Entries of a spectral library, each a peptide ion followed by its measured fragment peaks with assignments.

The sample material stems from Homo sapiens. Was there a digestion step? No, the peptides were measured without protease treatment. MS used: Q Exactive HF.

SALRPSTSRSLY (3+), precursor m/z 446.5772
m=130.729 h=2
m=130.742 h=5
m=130.751 h=3
m=131.082 h=27 [a2]
m=136.076 h=4 [immonium Y]
m=159.077 h=7 [b2]
m=165.055 h=1
m=173.129 h=11 [internal-SL-CO]
m=182.082 h=4 [y1]
m=201.124 h=3 [internal-SL]
m=209.501 h=1
m=253.166 h=5
m=254.150 h=1 [b3-H2O]
m=270.193 h=3 [internal-LR]
m=321.178 h=1
m=360.028 h=2
m=399.734 h=1
m=462.941 h=1
m=478.769 h=1 [b9(2+)]
m=522.949 h=1
m=534.288 h=1
m=535.309 h=1
m=625.331 h=1 [y5]
m=626.346 h=2
m=691.399 h=10
m=721.045 h=4
m=726.379 h=2 [y6]
m=813.407 h=1 [y7]
m=910.466 h=14 [y8]
m=944.664 h=1
m=1016.585 h=5
m=1066.562 h=6 [y9]
m=1128.650 h=7
m=1173.992 h=1
m=1179.649 h=100 [y10]
m=1250.686 h=34 [y11]
m=1333.649 h=2
m=1341.699 h=1
Chance of being right: 0.99

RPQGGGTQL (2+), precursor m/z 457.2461
m=70.066 h=47 [immonium P]
m=72.082 h=4
m=74.061 h=14 [immonium T]
m=83.686 h=17
m=84.045 h=47 [immonium Q-NH3]
m=84.082 h=14
m=86.097 h=78 [immonium L/I]
m=87.045 h=13
m=101.072 h=55 [immonium Q]
m=105.163 h=3
m=110.072 h=9
m=129.066 h=15
m=129.103 h=19
m=130.747 h=6
m=130.759 h=23
m=130.769 h=11
m=132.102 h=56 [y1]
m=150.059 h=4
m=197.129 h=28
m=213.088 h=5
m=223.108 h=5
m=226.118 h=3 [internal-PQ]
m=229.065 h=4
m=230.114 h=6 [internal-TQ]
m=242.150 h=25 [y2-H2O]
m=243.134 h=56 [y2-NH3]
m=248.635 h=5 [b5(2+)]
m=254.161 h=32 [b2]
m=255.109 h=4
m=261.091 h=5
m=300.156 h=4
m=304.667 h=11
m=305.159 h=6
m=336.183 h=4
m=382.219 h=23 [b3]
m=382.694 h=7 [b8-H2O(2+)]
m=426.229 h=4
m=439.242 h=5 [b4]
m=439.729 h=26
m=440.088 h=5
m=440.122 h=4
m=442.919 h=4
m=448.648 h=5
m=492.816 h=89
m=496.263 h=16 [b5]
m=510.828 h=27
m=523.035 h=5
m=533.289 h=4
m=553.285 h=49 [b6]
m=582.306 h=6
m=610.302 h=8
m=618.306 h=6
m=626.338 h=24 [a7]
m=636.321 h=100 [b7-H2O]
m=653.346 h=60
m=654.331 h=58 [b7]
m=671.358 h=6
m=754.397 h=9 [a8]
m=764.381 h=4 [b8-H2O]
m=782.390 h=31 [b8]
m=895.398 h=8
m=895.508 h=15
m=912.537 h=73
m=924.333 h=4
Chance of being right: 0.99

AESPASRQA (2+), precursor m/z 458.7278
m=66.324 h=1
m=70.066 h=10 [immonium P]
m=74.843 h=1
m=78.104 h=1
m=78.276 h=1
m=80.675 h=1
m=84.082 h=2
m=87.045 h=1
m=99.352 h=1
m=102.055 h=2 [immonium E]
m=107.845 h=1
m=108.246 h=1
m=110.072 h=1
m=116.542 h=1
m=120.307 h=1
m=128.119 h=1
m=129.103 h=3
m=136.062 h=1
m=137.392 h=1
m=138.873 h=1
m=142.087 h=1
m=152.057 h=1
m=155.082 h=5
m=157.098 h=2
m=167.082 h=2
m=173.092 h=21 [a2]
m=201.087 h=28 [b2]
m=209.010 h=6
m=209.408 h=2
m=209.418 h=6
m=209.428 h=3
m=271.018 h=2
m=283.264 h=1
m=288.119 h=3 [b3]
m=301.774 h=1
m=305.457 h=1
m=306.661 h=2 [y6-NH3(2+)]
m=314.165 h=6
m=315.193 h=2
m=328.083 h=1
m=336.586 h=3
m=345.593 h=2
m=349.683 h=6 [y7-H2O(2+)]
m=368.138 h=2
m=388.612 h=2
m=406.331 h=2
m=413.620 h=3
m=461.248 h=13 [y4]
m=532.283 h=19 [y5]
m=547.588 h=2
m=629.338 h=100 [y6]
m=716.371 h=46 [y7]
m=758.202 h=5
m=842.948 h=2
Chance of being right: 0.99

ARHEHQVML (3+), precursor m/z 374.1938
m=83.688 h=4
m=83.696 h=2
m=84.045 h=8 [immonium E-H2O]
m=84.081 h=6
m=86.097 h=32 [immonium L/I]
m=101.071 h=12 [immonium Q]
m=104.053 h=13 [immonium M]
m=110.072 h=11 [immonium H]
m=120.081 h=5
m=129.103 h=9
m=130.086 h=3
m=130.755 h=2
m=130.768 h=5
m=130.781 h=1
m=132.102 h=11 [y1]
m=136.076 h=7
m=147.113 h=4
m=157.134 h=1
m=165.055 h=1
m=176.123 h=3
m=181.108 h=5
m=182.082 h=1
m=183.113 h=4
m=200.140 h=2
m=204.049 h=3
m=211.120 h=1 [b2-NH3]
m=223.108 h=3
m=228.146 h=1 [b2]
m=253.793 h=1
m=264.146 h=1
m=264.647 h=3
m=271.808 h=1
m=325.172 h=2
m=349.230 h=6
m=357.234 h=1
m=358.068 h=9
m=365.114 h=1
m=376.079 h=1
m=407.211 h=3
m=427.280 h=1
m=455.272 h=3
m=494.249 h=5 [b4]
m=496.300 h=3
m=507.267 h=1
m=523.069 h=2
m=529.382 h=3
m=571.431 h=1
m=575.006 h=3
m=603.311 h=8 [a5]
m=631.306 h=39 [b5]
m=648.332 h=20
m=731.368 h=20 [a6]
m=741.351 h=3 [b6-H2O]
m=759.365 h=100 [b6]
m=827.596 h=1
m=830.436 h=24 [a7]
m=858.431 h=16 [b7]
m=984.071 h=1
m=1049.044 h=1
m=1119.644 h=19
Chance of being right: 0.99

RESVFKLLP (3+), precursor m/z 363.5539
m=84.045 h=13 [immonium E-H2O]
m=84.081 h=28 [immonium K-NH3]
m=86.097 h=81 [immonium L/I]
m=87.045 h=27
m=102.055 h=3 [immonium E]
m=105.055 h=4
m=113.060 h=2
m=116.071 h=91 [y1]
m=120.081 h=24 [immonium F]
m=129.102 h=26
m=149.023 h=14
m=155.070 h=38
m=156.892 h=2
m=156.936 h=2
m=159.341 h=3
m=162.397 h=2
m=165.128 h=2
m=173.081 h=17
m=173.129 h=2
m=176.420 h=2
m=177.697 h=2
m=186.603 h=2
m=191.091 h=5
m=191.118 h=3
m=197.165 h=4
m=199.181 h=3
m=236.991 h=3
m=252.204 h=3
m=259.118 h=4
m=276.171 h=4 [internal-FK]
m=284.187 h=2
m=286.151 h=6 [b2]
m=290.084 h=3
m=304.296 h=2
m=310.866 h=4
m=317.177 h=3
m=324.726 h=5
m=329.584 h=3
m=334.082 h=3
m=355.172 h=3 [b3-H2O]
m=360.244 h=12
m=373.183 h=27 [b3]
m=383.266 h=10
m=389.254 h=4 [internal-FKL]
m=395.457 h=3
m=416.755 h=5
m=423.250 h=4
m=430.752 h=14 [b7(2+)]
m=444.257 h=6 [a4]
m=472.252 h=6 [b4]
m=473.298 h=14
m=520.462 h=3
m=571.512 h=3
m=591.323 h=4 [a5]
m=619.319 h=19 [b5]
m=636.343 h=26
m=648.444 h=5
m=747.415 h=18 [b6]
m=842.488 h=100 [b7-H2O]
Chance of being right: 0.99

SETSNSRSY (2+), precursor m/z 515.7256
m=74.061 h=5 [immonium T]
m=84.082 h=3
m=87.045 h=3
m=92.398 h=2
m=92.998 h=2
m=96.982 h=2
m=125.749 h=2
m=126.055 h=4
m=129.103 h=6
m=130.580 h=2
m=137.455 h=2
m=154.050 h=11
m=160.942 h=3
m=161.092 h=4
m=167.025 h=3
m=168.360 h=3
m=171.077 h=17
m=182.081 h=3 [y1]
m=189.087 h=71 [a2]
m=208.960 h=24
m=217.082 h=56 [b2]
m=269.112 h=4 [y2]
m=314.612 h=3
m=376.670 h=5
m=428.045 h=4
m=429.352 h=4
m=432.412 h=3
m=471.066 h=4
m=512.247 h=16 [y4]
m=552.786 h=13
m=626.290 h=29 [y5]
m=651.303 h=4
m=680.107 h=5
m=713.325 h=62 [y6]
m=739.821 h=4
m=814.372 h=100 [y7]
m=922.114 h=16
Chance of being right: 0.99